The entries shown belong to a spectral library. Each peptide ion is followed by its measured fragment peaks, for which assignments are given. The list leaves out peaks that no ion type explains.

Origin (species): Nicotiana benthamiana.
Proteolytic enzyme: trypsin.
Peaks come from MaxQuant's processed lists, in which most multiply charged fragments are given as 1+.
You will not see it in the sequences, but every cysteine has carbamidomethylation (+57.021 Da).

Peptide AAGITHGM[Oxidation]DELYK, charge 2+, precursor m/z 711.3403
* 110.071: 26 (Imm-H)
* 115.086: 32 (a2)
* 129.102: 86 (y1-H2O)
* 130.086: 50 (y1-NH3)
* 136.075: 105 (Imm-Y)
* 143.081: 31 (b2)
* 147.113: 149 (y1)
* 200.103: 98 (b3)
* 285.192: 113 (a4)
* 310.176: 123 (y2)
* 313.186: 29 (b4)
* 423.259: 27 (y3)
* 533.278: 24 (b6-H2O)
* 551.292: 78 (b6)
* 807.385: 68 (y7-CH4SO)
* 870.374: 22 (b9)
* 871.385: 129 (y7)
* 944.440: 37 (y8-CH4SO)
* 999.415: 66 (b10)
* 1008.442: 171 (y8)
* 1045.490: 140 (y9-CH4SO)
* 1048.502: 35 (b11-CH4SO)
* 1109.489: 226 (y9)
* 1112.502: 100 (b11)
* 1215.601: 45 (y11-CH4SO)
* 1275.557: 60 (b12)
* 1279.595: 120 (y11)
* 1350.631: 55 (y12)
* 1421.668: 1000 (parent)
Conf.: firm, 99%

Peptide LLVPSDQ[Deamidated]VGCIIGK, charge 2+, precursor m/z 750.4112
* 129.102: 53 (y1-H2O)
* 147.113: 44 (y1)
* 171.113: 46 (internal IG)
* 197.128: 50 (internal VP)
* 199.180: 185 (a2)
* 204.134: 56 (y2)
* 227.175: 440 (b2)
* 317.218: 36 (y3)
* 326.242: 43 (b3)
* 429.161: 35 (internal PSDQ[Deamidated])
* 647.356: 87 (y6)
* 746.424: 38 (y7)
* 875.465: 56 (y8)
* 990.493: 64 (y9)
* 1077.524: 103 (y10)
* 1174.576: 1000 (y11)
* 1273.646: 146 (y12)
Conf.: firm, 99%

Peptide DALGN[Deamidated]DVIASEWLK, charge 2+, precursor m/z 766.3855
* 129.102: 403 (y1-H2O)
* 147.113: 418 (y1)
* 159.076: 192 (a2)
* 187.071: 410 (b2)
* 662.351: 214 (y5)
* 733.388: 486 (y6)
* 846.475: 972 (y7)
* 945.532: 176 (y8)
* 1175.589: 390 (y10)
* 1232.614: 1000 (y11)
Conf.: good, 95%

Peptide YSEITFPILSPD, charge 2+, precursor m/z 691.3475
* 120.081: 54 (Imm-F)
* 136.076: 118 (Imm-Y)
* 157.097: 37 (internal SP-CO)
* 183.149: 62 (internal PI-CO)
* 185.092: 62 (internal SP)
* 201.123: 27 (internal LS)
* 211.144: 77 (internal PI)
* 217.082: 24 (internal SE)
* 231.098: 1000 (y2)
* 233.092: 26 (b2-H2O)
* 251.103: 37 (b2)
* 318.130: 252 (y3)
* 324.228: 64 (internal PIL)
* 362.134: 88 (b3-H2O)
* 380.145: 54 (b3)
* 411.260: 114 (internal PILS)
* 413.203: 47 (y4-H2O)
* 431.213: 23 (y4)
* 576.267: 37 (b5-H2O)
* 594.276: 23 (b5)
* 641.351: 120 (y6)
* 723.335: 60 (b6-H2O)
* 741.345: 42 (b6)
* 838.398: 34 (b7)
* 933.472: 23 (b8-H2O)
Conf.: firm, 99%